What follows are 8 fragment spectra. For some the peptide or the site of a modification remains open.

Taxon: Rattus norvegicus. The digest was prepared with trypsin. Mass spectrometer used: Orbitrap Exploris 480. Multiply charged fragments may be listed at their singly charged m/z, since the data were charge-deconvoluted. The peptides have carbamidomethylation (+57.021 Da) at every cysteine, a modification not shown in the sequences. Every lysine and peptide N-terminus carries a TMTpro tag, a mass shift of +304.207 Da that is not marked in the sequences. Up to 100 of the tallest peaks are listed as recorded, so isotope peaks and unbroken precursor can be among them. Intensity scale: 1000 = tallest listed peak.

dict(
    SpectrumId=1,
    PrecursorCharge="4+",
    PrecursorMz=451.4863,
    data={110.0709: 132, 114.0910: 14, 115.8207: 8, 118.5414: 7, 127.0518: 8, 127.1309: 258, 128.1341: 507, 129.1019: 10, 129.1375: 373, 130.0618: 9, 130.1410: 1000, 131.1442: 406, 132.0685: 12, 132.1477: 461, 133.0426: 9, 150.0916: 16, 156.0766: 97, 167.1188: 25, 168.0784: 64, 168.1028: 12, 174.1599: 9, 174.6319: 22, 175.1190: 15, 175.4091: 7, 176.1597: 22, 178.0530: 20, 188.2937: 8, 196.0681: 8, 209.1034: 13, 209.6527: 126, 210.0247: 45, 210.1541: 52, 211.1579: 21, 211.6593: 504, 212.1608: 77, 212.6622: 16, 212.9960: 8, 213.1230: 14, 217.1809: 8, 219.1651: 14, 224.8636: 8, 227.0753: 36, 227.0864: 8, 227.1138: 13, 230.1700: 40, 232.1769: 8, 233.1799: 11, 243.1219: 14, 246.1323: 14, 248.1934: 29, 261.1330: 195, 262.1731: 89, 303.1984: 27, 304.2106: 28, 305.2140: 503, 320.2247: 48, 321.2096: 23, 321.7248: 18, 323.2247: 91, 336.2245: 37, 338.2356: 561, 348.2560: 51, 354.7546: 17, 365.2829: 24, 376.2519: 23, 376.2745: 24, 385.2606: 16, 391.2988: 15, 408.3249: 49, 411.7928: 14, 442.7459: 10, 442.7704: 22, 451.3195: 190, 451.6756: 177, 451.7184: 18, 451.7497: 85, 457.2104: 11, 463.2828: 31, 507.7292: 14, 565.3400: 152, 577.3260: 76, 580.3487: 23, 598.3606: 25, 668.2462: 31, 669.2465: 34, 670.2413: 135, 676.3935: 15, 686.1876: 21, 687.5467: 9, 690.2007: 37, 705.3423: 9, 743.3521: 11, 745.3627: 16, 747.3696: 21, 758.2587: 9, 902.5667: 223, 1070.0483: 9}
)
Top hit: no confident match

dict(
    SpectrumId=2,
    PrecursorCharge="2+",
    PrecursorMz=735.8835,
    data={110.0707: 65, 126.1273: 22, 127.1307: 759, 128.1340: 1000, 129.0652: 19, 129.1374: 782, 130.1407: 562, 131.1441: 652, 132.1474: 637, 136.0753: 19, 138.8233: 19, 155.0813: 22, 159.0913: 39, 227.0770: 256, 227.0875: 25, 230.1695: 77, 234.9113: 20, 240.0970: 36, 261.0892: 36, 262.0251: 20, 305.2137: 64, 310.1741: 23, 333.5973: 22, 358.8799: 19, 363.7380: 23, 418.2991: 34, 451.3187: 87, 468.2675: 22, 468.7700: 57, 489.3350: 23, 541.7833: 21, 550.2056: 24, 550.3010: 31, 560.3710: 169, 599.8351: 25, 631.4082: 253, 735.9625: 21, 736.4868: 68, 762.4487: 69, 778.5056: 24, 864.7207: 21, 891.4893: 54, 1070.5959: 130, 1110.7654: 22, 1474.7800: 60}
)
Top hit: no confident match

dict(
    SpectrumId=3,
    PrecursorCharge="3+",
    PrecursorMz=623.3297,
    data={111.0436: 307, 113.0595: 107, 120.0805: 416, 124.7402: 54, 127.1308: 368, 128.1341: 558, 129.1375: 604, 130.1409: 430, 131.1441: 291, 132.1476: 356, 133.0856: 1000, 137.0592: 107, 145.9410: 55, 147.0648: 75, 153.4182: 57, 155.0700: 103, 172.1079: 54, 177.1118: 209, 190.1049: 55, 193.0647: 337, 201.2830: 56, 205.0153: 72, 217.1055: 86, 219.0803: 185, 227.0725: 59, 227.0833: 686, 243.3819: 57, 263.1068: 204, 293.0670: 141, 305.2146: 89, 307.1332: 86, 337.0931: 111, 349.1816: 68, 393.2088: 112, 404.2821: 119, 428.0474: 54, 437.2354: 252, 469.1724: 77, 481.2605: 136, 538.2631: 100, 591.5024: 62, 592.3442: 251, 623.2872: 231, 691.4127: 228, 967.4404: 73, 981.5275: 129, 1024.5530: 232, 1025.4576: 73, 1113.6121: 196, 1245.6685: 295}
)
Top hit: no reliable match

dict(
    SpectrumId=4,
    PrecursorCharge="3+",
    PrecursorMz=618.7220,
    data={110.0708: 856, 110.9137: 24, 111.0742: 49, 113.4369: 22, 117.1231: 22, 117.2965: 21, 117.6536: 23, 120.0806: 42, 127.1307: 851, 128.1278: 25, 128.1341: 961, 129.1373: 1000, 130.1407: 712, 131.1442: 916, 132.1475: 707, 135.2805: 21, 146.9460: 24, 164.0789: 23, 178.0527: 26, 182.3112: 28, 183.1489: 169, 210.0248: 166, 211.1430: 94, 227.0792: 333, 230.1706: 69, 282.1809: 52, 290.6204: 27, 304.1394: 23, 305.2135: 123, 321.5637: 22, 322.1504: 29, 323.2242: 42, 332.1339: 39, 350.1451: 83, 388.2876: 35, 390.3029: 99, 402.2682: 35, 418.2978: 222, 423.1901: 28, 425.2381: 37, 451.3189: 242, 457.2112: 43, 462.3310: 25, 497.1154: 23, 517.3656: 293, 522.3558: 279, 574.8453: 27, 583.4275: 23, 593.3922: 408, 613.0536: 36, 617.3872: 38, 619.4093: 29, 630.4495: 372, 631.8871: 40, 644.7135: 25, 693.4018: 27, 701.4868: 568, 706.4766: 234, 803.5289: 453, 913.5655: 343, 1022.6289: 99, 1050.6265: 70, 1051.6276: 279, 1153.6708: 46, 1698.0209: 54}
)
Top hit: no confident match

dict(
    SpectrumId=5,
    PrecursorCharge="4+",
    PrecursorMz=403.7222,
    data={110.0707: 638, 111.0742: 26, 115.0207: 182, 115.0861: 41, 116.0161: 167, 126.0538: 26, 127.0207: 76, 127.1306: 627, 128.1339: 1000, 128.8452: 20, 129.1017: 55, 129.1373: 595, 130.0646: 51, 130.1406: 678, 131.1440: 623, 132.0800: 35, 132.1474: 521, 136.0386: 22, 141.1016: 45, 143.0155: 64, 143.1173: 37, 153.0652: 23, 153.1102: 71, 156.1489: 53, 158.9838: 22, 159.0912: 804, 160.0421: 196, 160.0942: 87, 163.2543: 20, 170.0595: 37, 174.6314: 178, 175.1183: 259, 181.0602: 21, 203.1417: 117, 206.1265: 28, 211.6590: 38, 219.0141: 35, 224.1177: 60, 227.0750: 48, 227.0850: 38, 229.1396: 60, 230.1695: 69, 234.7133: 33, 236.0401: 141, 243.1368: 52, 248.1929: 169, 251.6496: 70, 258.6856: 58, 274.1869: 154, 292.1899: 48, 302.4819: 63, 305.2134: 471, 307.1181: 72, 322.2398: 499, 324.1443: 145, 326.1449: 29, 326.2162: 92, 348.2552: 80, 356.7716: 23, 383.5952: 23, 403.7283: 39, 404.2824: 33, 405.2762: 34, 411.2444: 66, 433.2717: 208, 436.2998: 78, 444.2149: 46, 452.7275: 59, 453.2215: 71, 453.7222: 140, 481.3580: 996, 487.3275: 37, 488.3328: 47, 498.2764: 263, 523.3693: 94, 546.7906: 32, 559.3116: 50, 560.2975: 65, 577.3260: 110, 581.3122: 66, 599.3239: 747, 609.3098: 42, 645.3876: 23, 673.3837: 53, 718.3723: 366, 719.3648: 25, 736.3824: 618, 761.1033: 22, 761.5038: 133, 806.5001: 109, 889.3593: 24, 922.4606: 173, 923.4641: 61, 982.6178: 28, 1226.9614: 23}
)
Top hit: unassigned

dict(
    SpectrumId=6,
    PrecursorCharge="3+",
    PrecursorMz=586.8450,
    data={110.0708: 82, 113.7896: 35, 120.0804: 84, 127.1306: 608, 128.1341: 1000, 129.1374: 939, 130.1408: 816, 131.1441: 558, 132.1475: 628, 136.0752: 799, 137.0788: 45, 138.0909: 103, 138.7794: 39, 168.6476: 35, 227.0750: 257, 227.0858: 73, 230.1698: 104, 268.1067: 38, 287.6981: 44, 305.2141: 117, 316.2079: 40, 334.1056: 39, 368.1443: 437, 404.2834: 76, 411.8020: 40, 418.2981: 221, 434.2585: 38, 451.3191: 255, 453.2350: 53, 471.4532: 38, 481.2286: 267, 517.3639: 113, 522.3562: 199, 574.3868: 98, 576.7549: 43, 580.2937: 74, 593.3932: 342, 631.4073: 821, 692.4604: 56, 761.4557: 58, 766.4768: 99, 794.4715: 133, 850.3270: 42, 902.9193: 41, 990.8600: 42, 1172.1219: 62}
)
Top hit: no reliable match

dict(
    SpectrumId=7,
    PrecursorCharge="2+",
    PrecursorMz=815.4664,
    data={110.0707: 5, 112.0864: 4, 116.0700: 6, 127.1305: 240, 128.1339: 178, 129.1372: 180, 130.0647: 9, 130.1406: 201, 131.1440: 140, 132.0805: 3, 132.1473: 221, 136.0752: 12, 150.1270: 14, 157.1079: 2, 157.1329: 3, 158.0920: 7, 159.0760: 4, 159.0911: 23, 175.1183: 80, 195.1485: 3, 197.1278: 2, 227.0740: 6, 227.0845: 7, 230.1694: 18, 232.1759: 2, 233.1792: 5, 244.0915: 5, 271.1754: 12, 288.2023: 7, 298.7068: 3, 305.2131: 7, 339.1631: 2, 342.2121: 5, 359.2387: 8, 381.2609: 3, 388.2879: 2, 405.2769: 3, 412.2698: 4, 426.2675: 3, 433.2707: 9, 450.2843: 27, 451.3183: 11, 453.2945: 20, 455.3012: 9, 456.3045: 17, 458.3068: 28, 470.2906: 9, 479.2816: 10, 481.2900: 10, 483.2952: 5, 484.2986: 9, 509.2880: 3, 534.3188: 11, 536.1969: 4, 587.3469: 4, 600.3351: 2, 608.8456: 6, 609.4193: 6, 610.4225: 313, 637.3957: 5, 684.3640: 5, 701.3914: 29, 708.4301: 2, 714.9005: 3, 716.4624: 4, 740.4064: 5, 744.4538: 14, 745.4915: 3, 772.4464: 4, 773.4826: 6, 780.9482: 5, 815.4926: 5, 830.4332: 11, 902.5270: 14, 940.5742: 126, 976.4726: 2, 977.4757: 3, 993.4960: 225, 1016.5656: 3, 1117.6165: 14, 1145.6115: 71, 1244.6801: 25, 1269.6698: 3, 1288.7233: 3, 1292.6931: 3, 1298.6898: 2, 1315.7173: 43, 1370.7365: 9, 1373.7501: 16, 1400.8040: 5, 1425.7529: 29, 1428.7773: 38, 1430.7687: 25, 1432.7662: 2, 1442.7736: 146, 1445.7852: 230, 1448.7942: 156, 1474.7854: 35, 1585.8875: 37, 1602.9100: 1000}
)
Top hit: no peptide assigned

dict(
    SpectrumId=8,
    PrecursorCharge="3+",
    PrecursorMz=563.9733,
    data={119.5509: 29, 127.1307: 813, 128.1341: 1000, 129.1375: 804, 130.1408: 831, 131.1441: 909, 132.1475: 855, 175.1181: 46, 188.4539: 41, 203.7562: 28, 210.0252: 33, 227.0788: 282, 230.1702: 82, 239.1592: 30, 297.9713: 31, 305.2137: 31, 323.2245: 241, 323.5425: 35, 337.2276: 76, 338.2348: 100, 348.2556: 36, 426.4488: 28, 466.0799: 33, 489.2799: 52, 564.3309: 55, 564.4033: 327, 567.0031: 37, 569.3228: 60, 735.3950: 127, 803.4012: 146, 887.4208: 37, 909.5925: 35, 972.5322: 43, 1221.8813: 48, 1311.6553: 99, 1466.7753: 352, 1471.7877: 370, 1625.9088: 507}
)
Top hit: no peptide assigned